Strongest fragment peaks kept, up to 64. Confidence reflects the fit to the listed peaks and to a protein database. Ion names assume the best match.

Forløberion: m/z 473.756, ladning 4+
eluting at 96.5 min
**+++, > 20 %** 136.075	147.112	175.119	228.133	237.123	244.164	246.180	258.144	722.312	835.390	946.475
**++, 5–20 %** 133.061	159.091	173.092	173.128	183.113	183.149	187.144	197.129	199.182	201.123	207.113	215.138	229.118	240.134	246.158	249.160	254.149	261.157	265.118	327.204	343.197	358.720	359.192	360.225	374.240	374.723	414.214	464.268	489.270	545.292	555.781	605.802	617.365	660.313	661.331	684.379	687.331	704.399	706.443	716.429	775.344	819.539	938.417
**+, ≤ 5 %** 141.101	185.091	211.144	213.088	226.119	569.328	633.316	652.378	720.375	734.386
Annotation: 147.112 is y(1) +K | 261.157 is y(2) +N | 374.240 is y(3) +L | 489.270 is y(4) +D | 617.365 is y(5) +K | 716.429 is y(6) +V | 358.720 is y(6)²⁺ | 946.475 is y(8) +DD | 605.802 is y(10)²⁺ +TY | 258.144 is b(2) +KE | 359.192 is b(3) +T | 569.328 is b(5) +LP | 240.134 is b(2)-H2O | 228.133 is b(4)-NH3²⁺ | 343.197 is internal DVK | 136.075 is imm. Y
Possible identities:
- KETLPLTYDDVKDLNK	near certain, 99%
Modifications: none
Formula: C84H138N20O29
Monoisotopic mass: 1890.9939 Da
Explained intensity: 38%
Cleavages seen: 11 of 15
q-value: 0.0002
Protein match: rRNA biogenesis protein RRP5 (RRP5, Q05022)
Location: 778-793
Observed mass: 1890.995 Da

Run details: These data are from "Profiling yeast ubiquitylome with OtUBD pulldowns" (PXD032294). Organism: Saccharomyces cerevisiae. Sample details: material: whole cell lysate, affinity pulldown eluate; medium: YPD; time: mid-exponential phase. Proteolysis: trypsin. Source instrument: Q Exactive.